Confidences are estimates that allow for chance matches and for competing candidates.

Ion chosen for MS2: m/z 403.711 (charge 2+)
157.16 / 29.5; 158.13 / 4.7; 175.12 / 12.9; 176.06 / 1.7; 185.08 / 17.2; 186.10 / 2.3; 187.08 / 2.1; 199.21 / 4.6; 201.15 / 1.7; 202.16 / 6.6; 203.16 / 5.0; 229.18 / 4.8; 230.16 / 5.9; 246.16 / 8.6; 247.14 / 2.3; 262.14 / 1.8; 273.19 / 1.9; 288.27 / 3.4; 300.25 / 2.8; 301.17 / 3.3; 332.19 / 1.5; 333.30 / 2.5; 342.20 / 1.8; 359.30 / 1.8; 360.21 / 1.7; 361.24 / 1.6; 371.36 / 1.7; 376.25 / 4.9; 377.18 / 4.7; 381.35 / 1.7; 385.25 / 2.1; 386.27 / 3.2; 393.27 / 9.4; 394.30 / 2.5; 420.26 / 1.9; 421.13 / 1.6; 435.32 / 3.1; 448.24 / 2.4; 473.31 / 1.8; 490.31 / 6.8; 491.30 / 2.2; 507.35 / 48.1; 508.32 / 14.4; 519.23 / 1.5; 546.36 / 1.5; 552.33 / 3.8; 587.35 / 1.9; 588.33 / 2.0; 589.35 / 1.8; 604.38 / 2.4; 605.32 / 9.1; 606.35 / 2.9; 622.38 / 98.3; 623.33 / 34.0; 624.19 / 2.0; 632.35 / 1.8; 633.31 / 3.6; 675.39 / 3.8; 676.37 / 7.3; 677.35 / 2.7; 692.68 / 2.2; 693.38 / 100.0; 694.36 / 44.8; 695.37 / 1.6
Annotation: 693.38 [y6+], 622.38 [y5+], 507.35 [y4+], 694.36 [y6+ 13C], 623.33 [y5+ 13C], 157.16 [a2+ or y1-H2O+], 185.08 [b2+], 508.32 [y4+ 13C], 175.12 [y1+], 393.27 [y3+], 605.32 [y5-NH3+], 246.16 [y2+], 676.37 [y6-NH3+], 490.31 [y4-NH3+], 376.25 [y3-NH3+], 229.18 [y2-NH3+], 675.39 [y6-H2O+], 386.27 [a4+], 606.35 [y5-NH3+ 13C], 300.25 [b3+], 677.35 [y6-NH3+ 13C], 394.30 [y3+ 13C], 491.30 [y4-NH3+ 13C]
Sequence: LADNFAR
Match probability: 0.99
Modifications: none
Share of listed intensity explained: 82%
Bond coverage: 6 of 6
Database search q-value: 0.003
Measured neutral mass: 805.407 Da
Order not fixed by the main ion series: none

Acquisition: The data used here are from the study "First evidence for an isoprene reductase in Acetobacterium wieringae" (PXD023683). Enzyme: trypsin. Tandem mass spectra were obtained on Orbitrap Fusion Lumos by means of HCD fragmentation. MS2 resolution: low (0.5 m/z tolerance).